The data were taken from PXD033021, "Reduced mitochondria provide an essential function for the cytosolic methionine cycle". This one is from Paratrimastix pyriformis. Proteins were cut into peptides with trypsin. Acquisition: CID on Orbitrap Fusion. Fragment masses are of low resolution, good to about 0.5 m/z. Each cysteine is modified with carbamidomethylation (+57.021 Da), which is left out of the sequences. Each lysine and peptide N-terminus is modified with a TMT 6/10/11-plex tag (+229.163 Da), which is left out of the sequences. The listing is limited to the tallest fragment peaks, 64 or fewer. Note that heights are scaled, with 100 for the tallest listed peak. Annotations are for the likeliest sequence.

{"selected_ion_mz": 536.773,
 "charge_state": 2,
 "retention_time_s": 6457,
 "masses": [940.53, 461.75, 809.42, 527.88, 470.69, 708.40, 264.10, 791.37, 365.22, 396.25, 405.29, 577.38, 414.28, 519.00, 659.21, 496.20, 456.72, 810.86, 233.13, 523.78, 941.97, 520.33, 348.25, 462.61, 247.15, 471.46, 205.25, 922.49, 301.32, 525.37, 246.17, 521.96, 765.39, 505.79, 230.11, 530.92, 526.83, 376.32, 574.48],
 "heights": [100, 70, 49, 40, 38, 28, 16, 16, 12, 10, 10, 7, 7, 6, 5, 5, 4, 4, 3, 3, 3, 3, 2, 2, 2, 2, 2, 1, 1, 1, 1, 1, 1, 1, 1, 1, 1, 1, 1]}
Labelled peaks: y2-17 = 247.15 | y2 = 264.10 | y3-17 = 348.25 | y3 = 365.22 | b2-18 = 396.25 | b2 = 414.28 | y4 = 496.20 | p-18^2+ = 527.88 | b3 = 577.38 | y5 = 659.21 | b4 = 708.40 | b5-18 = 791.37 | b5 = 809.42 | b6-18 = 922.49 | b6 = 940.53
Interpretation: AIYMTMN
Estimated probability: 99%
Alternative assignments: -
Modifications: only the fixed ones | Molecular formula: C44[13C]4H78N9[15N]O13S2 | Calculated mass: 1071.5296 Da | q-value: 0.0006 | Protein: V-type proton ATPase subunit a (PAPYR_10425, A0ABQ8U8U1) | Neutral mass: 1071.531 Da | Order taken from the database: A1-I2